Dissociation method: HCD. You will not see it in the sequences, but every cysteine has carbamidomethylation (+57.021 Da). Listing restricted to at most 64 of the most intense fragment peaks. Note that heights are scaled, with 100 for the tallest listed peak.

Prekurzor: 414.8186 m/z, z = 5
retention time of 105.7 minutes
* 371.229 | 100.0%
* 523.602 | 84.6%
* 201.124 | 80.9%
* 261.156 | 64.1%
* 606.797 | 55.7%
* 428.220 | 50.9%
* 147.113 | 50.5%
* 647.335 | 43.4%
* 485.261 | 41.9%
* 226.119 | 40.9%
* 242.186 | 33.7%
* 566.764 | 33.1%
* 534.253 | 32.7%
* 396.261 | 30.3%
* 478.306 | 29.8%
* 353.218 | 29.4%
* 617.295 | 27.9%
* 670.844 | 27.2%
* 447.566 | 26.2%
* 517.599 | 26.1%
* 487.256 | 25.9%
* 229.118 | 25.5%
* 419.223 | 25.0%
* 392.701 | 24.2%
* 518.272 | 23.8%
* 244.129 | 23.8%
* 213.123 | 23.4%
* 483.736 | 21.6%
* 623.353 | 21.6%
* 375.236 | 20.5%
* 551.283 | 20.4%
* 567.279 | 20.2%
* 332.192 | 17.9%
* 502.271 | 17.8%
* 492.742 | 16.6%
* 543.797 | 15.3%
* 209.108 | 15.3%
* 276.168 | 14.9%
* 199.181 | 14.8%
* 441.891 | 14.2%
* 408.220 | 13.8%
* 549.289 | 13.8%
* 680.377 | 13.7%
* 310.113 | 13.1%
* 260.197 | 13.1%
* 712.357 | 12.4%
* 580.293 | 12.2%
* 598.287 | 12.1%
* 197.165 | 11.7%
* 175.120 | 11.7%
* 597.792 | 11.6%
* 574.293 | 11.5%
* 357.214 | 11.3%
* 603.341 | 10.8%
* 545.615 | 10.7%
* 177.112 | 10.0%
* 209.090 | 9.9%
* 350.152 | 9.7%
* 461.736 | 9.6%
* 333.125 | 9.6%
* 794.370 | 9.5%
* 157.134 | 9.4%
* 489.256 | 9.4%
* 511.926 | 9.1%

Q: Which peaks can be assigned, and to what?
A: 147.113 y1; 261.156 y2; 332.192 y3; 419.223 y4; 534.253 y5; 647.335 y6; 392.701 y7++; 428.220 y8++; 492.742 y9++; 549.289 y10++; 606.797 y11++; 670.844 y12++; 447.566 y12+++; 485.261 y13+++; 523.602 y14+++; 567.279 y15+++; 242.186 b2; 371.229 b3; 502.271 b4; 617.295 b5; 487.256 b8++; 543.797 b9++; 551.283 b14+++; 580.293 b15+++; 244.129 y2-NH3; 483.736 y9-H2O++; 597.792 y11-H2O++; 598.287 y11-NH3++; 353.218 b3-H2O; 177.112 b3-H2O++; 518.272 prec++++; 201.124 DL-CO internal; 229.118 DL internal; 357.214 DLK internal

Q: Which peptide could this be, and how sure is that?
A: {"KLEMDLKDLEAHIDSANK": 0.99}

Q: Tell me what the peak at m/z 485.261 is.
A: The m/z 485.261 peak is y13+++, meaning the last 13 residues (LKDLEAHIDSANK), charge 3+.